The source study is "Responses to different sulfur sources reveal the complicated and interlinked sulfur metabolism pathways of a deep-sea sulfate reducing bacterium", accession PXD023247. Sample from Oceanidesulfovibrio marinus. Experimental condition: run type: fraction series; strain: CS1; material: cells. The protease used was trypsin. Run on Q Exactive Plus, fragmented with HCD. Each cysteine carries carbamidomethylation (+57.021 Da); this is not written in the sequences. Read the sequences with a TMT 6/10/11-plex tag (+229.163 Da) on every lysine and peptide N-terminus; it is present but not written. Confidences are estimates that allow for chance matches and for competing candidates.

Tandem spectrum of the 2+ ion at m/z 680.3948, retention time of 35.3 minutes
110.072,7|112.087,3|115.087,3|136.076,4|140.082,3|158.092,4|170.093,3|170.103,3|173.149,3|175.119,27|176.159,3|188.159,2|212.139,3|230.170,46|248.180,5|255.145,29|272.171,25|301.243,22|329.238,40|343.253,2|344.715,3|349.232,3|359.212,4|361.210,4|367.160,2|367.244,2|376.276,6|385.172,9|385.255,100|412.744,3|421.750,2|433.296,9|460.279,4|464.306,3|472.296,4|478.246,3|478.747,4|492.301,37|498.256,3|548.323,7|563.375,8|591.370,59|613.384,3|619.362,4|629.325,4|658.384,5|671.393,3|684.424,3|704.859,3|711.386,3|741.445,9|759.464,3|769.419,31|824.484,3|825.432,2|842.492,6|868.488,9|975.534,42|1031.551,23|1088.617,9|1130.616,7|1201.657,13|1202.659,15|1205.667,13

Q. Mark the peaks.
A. 175.12 [y1 +R]; 272.17 [y2 +P]; 385.26 [y3 +I]; 769.42 [y7]; 868.49 [y8 +V]; 1031.55 [y9 +Y]; 329.24 [b1 +V]; 492.30 [b2 +Y]; 591.37 [b3 +V]; 759.46 [b5 +PA]; 975.53 [b7 +TD]; 1088.62 [b8 +I]; 158.09 [y1-NH3]; 255.15 [y2-NH3]; 367.24 [y3-H2O]; 741.45 [b5-H2O]; 842.49 [b6-H2O]; 301.24 [a1]; 464.31 [a2]; 563.38 [a3]; 671.39 [precursor-H2O^2]; 385.17 [int. PATD]; 498.26 [int. PATDI]; 112.09 [immonium R-NH3]; 136.08 [immonium Y]; 230.17 [tag ion]

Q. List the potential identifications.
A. VYVPATDIPR
Confidence: 99%

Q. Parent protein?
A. Small ribosomal subunit protein uS8 (rpsH, A0A6P1ZCN8), residues 82 to 91.

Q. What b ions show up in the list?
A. b1, b2, b3, b5, b7 and b8.

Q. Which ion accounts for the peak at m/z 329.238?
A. The peak at m/z 329.238 is b1: the first residue (V), charge 1+.